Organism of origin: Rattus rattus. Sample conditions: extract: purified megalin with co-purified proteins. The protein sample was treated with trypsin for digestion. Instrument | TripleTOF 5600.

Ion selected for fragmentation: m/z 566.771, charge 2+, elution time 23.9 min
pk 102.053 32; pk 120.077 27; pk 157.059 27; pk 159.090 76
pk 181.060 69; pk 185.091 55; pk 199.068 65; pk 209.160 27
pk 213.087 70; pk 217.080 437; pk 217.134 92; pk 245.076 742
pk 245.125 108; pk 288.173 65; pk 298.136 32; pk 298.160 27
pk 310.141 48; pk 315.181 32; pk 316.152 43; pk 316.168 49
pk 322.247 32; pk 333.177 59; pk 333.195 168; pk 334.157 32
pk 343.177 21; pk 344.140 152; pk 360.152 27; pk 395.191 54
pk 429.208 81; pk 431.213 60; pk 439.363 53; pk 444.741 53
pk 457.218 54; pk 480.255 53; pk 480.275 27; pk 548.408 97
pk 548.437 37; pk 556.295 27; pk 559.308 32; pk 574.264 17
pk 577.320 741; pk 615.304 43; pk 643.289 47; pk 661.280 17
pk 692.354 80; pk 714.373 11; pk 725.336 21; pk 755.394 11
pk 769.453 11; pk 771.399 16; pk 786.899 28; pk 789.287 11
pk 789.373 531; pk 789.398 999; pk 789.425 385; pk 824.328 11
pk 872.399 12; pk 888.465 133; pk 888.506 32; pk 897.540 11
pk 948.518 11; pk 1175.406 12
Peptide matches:
1. DEVPDPFWK - 99%
Molecular formula: C54H73N11O16
Monoisotopic mass: 1131.5237 Da
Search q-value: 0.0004
From protein: D-amino-acid oxidase (Dao, O35078)
Protein positions: 99-107
Order taken from the database: D1-E2, W8-K9
What each peak is: imm. W = 159.090, internal-PD-CO = 185.091, internal-PD = 213.087, a2 = 217.080, b2 = 245.076, internal-PDP = 310.141, y2-H2O = 315.181, a3 = 316.152, y2-NH3 = 316.168, y2 = 333.195, internal-FW = 334.157, b3 = 344.140, internal-PFW = 431.213, y7^2 = 444.741, y3 = 480.255, y4-H2O = 559.308, y4 = 577.320, internal-PDPFW = 643.289, y5 = 692.354, y6-H2O = 771.399, y6 = 789.398, y7 = 888.465